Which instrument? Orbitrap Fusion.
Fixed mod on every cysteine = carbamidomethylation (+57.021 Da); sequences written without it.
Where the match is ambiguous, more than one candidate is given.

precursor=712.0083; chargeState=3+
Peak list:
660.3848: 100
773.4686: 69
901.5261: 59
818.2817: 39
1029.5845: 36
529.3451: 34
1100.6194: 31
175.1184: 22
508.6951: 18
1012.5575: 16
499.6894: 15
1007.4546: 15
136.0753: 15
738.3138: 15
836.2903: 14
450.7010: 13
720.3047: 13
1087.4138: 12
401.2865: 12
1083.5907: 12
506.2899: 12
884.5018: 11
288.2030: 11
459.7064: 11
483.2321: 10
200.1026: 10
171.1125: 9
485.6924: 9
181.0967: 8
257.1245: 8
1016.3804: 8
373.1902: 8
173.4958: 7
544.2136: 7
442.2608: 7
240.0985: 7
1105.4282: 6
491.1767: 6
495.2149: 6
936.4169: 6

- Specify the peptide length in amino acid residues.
  The peptide is 18 residues long.

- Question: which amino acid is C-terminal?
  Arginine (R).

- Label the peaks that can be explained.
  y(1) (175.1184); y(2) (288.2030); y(3) (401.2865); y(4) (529.3451); y(5) (660.3848); y(6) (773.4686); y(7) (901.5261); y(8) (1029.5845); y(9) (1100.6194); b(7) (836.2903); b(10) (1105.4282); y(7)-NH3 (884.5018); y(8)-NH3 (1012.5575); y(9)-NH3 (1083.5907); b(7)-H3PO4 (738.3138); b(7)-H2O (818.2817); b(9)-H3PO4 (936.4169); b(9)-H2O (1016.3804); b(9)-H2O 2+ (508.6951); b(10)-H3PO4 (1007.4546); b(10)-H2O (1087.4138); b(10)-H2O 2+ (544.2136); internal-AQ (200.1026); internal-QQ (257.1245); internal-QIM (373.1902); internal-PRDN (483.2321)

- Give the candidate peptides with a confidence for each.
  EGS[+79.9663]PRDNPTAQQIMQLLR, probability 0.99

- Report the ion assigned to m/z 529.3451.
  The peak at m/z 529.3451 is y(4): the last 4 residues (QLLR), charge 1+.

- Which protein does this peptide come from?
  Golgin subfamily A member 2 (GOLGA2, Q08379), residues 951 to 968.